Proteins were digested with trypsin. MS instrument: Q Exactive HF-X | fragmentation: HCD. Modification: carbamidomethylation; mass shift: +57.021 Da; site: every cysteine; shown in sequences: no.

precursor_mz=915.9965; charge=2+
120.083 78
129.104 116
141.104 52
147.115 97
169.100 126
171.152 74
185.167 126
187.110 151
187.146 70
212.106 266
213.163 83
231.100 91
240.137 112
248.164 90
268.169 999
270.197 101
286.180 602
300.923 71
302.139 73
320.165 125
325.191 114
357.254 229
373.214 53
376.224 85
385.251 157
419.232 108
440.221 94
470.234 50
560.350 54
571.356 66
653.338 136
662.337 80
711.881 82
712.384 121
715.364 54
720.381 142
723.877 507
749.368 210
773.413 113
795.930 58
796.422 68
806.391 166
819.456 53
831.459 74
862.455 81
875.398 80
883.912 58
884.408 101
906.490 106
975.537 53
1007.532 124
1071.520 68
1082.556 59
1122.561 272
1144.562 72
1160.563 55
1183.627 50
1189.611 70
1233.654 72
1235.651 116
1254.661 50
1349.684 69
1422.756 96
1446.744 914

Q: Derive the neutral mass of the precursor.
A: Result 1829.978 Da; calc: (m/z − 1.00728) × 2.

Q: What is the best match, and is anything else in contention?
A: {"VSVVPNIDTSVCAIQTK": "99%"}

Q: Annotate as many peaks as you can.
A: 129.104 (y1-H2O); 147.115 (y1); 169.100 (b2-H2O); 187.110 (b2); 212.106 (internal PN); 248.164 (y2); 268.169 (b3-H2O); 286.180 (b3); 325.191 (internal PNI); 357.254 (a4); 376.224 (y3); 385.251 (b4); 440.221 (internal PNID); 560.350 (y5); 715.364 (y13-NH3²⁺); 720.381 (y6); 723.877 (y13²⁺); 773.413 (y14²⁺); 819.456 (y7); 906.490 (y8); 1007.532 (y9); 1122.561 (y10); 1235.651 (y11); 1349.684 (y12); 1446.744 (y13)

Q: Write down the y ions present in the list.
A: y1, y2, y3, y5, y6, y7, y8, y9, y10, y11, y12, y13 and y14.

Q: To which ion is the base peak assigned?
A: The peak at m/z 268.169 is b3-H2O: the first 3 residues (VSV), charge 1+ after loss of water.